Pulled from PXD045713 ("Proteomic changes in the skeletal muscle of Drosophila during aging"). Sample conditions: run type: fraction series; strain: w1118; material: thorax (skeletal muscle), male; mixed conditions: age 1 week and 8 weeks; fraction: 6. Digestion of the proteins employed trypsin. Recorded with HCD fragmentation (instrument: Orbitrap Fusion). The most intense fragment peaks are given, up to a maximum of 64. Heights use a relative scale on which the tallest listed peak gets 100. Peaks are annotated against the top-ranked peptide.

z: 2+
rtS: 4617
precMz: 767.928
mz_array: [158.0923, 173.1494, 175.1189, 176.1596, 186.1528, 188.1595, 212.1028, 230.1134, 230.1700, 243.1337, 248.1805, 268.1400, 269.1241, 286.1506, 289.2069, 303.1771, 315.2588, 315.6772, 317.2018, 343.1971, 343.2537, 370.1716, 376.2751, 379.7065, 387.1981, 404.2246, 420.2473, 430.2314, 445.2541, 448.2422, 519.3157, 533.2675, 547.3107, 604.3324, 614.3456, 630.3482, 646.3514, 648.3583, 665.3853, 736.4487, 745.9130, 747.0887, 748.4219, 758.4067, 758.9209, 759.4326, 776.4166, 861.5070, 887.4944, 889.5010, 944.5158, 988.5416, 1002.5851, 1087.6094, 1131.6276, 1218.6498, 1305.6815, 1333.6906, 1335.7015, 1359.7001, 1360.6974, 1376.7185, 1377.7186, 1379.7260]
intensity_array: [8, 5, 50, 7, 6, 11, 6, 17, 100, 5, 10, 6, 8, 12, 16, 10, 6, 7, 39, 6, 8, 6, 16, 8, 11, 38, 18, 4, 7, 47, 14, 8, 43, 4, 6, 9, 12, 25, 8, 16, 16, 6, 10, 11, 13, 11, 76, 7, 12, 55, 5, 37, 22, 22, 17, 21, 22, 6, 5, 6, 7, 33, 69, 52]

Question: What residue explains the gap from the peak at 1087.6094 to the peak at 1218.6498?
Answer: The observed gap, 131.0404, agrees with the residue mass of methionine (M), 131.0405.

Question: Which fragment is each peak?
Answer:
ion	m/z
y1-17	158.0923
y1	175.1189
internal TQ-18	212.1028
internal TQ	230.1134
intact tag	230.1700
internal LE	243.1337
y2-17	286.1506
a1	289.2069
y2	303.1771
b1	317.2018
internal TQL	343.1971
y3-17	387.1981
y3	404.2246
a2	420.2473
b2-18	430.2314
b2	448.2422
a3	519.3157
y4	533.2675
b3	547.3107
b4-18	630.3482
y5	646.3514
b4	648.3583
a5	748.4219
b5-18	758.4067
precursor-18^2+	758.9209
y6	759.4326
b5	776.4166
a6	861.5070
y7	887.4944
b6	889.5010
y8	988.5416
b7	1002.5851
y9	1087.6094
b8	1131.6276
y10	1218.6498

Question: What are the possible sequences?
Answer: [+229.1629]-SMVTQLLETQR (0.99)

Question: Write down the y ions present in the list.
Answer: y1, y2, y3, y4, y5, y6, y7, y8, y9 and y10.

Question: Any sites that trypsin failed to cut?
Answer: None present.

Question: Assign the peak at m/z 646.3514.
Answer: The ion observed at m/z 646.3514 is y5. It represents the last 5 residues (LETQR), charge 1+.

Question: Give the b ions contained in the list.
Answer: b1, b2, b3, b4, b5, b6, b7 and b8.